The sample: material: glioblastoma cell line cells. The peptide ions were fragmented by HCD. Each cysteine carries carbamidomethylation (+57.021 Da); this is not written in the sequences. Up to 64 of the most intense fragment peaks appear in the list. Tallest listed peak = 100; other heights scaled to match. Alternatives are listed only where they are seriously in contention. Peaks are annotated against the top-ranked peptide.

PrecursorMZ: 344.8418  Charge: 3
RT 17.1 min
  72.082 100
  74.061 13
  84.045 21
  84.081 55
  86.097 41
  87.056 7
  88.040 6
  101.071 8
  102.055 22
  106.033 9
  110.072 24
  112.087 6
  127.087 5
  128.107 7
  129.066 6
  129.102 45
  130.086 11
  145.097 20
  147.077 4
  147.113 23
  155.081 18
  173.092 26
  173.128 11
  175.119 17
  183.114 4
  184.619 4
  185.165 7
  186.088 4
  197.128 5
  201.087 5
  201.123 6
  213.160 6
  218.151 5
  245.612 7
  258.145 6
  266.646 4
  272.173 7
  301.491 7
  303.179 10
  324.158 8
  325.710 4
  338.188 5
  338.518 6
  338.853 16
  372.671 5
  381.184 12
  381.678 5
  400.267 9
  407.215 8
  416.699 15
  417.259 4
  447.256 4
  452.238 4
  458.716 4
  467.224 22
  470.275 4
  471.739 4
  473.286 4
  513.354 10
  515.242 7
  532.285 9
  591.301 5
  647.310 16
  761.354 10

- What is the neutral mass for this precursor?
  Neutral mass: 1031.504 Da; formula: (m/z − 1.00728) × 3.

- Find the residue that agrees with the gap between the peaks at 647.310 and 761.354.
  Here the gap is 114.044, a match for asparagine (N) with its residue mass of 114.043.

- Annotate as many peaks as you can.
  y1 at 175.119 | y3 at 417.259 | y4 at 532.285 | y4^2 at 266.646 | y5 at 647.310 | y5^2 at 324.158 | y6 at 761.354 | y6^2 at 381.184 | y7^2 at 416.699 | y8^2 at 467.224 | b2 at 201.123 | y6-NH3^2 at 372.671 | b2-H2O at 183.114 | a2 at 173.128 | imm(V) at 72.082 | imm(T) at 74.061 | imm(K-NH3) at 84.081 | imm(N) at 87.056 | imm(D) at 88.040 | imm(R-NH3) at 112.087

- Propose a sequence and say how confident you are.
  VTANN[Deamidated]DKNR (99%)

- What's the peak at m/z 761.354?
  What appears at m/z 761.354 is y6, namely the last 6 residues (NNDKNR), charge 1+.

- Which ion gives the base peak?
  At m/z 72.082: imm(V), corresponding to the immonium ion of valine.

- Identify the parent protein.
  Filamin-A (FLNA, P21333), residues 332 to 340.

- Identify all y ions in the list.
  y1, y3, y4, y5, y6, y7 and y8.